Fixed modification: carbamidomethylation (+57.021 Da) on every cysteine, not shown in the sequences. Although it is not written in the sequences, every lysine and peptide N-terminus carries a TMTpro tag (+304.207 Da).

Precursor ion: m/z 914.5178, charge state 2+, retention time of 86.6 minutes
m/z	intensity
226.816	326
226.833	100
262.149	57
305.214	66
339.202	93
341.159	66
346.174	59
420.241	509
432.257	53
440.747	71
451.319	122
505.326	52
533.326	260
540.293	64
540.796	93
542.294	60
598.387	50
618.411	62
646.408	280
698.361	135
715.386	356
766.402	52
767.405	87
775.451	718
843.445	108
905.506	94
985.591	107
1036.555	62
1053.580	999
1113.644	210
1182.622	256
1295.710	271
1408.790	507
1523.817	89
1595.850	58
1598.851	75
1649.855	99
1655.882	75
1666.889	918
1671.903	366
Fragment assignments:
- 262.15: y(2)
- 305.21: tag ion
- 339.20: internal-PLQ
- 341.16: internal-PWG
- 420.24: b(1)
- 432.26: y(4)
- 505.33: a(2)
- 533.33: b(2)
- 618.41: a(3)
- 646.41: b(3)
- 698.36: y(6)-17
- 715.39: y(6)
- 775.45: b(4)
- 843.45: y(7)
- 905.51: precursor-18^2+
- 985.59: b(6)
- 1036.56: y(9)-17
- 1053.58: y(9)
- 1113.64: b(7)
- 1182.62: y(10)
- 1295.71: y(11)
- 1408.79: y(12)
Possible identities:
1. DLLEPLQPWGISR [secure, 99%]
Modifications: only the fixed ones | Elemental formula: C78[13C]7H135N19[15N]2O23 | Share of listed intensity explained: 66% | Backbone bonds with an ion: 8 of 12 | Protein match: Heptosyltransferase (Bd2366, Q6MKM2) | Organism: Bdellovibrio bacteriovorus | Residues the ladder does not order: P5-L6, P8-W9, G10-I11, S12-R13

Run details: This sample is of Bdellovibrio bacteriovorus HD100 origin. Experimental condition: strain: HD100 and K-12 MG1655; material: cell pellet; genotype: wild type; medium: Ca/HEPES buffer. Cleaved with trypsin. Instrument for these spectra: Orbitrap Fusion Lumos.